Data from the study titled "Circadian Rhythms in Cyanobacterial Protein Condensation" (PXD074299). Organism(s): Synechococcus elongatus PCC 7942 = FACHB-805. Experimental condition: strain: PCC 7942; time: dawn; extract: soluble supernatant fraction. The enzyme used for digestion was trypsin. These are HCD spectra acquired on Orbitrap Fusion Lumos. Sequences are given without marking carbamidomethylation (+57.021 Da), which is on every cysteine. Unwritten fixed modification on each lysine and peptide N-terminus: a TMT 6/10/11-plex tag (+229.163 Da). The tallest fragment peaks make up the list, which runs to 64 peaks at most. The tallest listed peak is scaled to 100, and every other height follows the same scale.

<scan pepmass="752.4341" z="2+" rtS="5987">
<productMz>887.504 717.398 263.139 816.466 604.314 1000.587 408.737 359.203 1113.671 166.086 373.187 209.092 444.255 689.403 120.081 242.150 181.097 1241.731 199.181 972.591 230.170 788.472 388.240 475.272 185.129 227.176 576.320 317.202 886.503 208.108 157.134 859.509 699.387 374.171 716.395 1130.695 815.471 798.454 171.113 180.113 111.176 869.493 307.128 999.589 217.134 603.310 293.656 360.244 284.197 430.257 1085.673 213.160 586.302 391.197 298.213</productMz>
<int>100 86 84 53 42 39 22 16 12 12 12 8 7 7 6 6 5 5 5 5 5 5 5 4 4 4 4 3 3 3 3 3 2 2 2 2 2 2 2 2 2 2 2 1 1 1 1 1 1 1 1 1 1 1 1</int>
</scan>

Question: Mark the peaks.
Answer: 166.09 y1 +F; 263.14 y2 +P; 391.20 y3 +Q; 317.20 b1 +S; 388.24 b2 +A; 475.27 b3 +S; 604.31 b4 +E; 717.40 b5 +L; 816.47 b6 +V; 887.50 b7 +A; 1000.59 b8 +L; 1113.67 b9 +L; 1241.73 b10 +Q; 373.19 y3-18; 374.17 y3-17; 586.30 b4-18; 699.39 b5-18; 798.45 b6-18; 869.49 b7-18; 360.24 a2; 576.32 a4; 689.40 a5; 788.47 a6; 859.51 a7; 972.59 a8; 1085.67 a9; 157.13 internal AL-28; 171.11 internal VA; 185.13 internal AL; 199.18 internal LL-28; 213.16 internal LV; 227.18 internal LL; 242.15 internal LQ; 284.20 internal LVA; 298.21 internal ALL; 120.08 immonium F; 230.17 tag ion

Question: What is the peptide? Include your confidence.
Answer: SASELVALLQPF (99%)

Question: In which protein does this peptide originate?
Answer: Glutamate--tRNA ligase (gltX, Q8L1E5), residues 328 to 339.

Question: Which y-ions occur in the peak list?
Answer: y1, y2 and y3.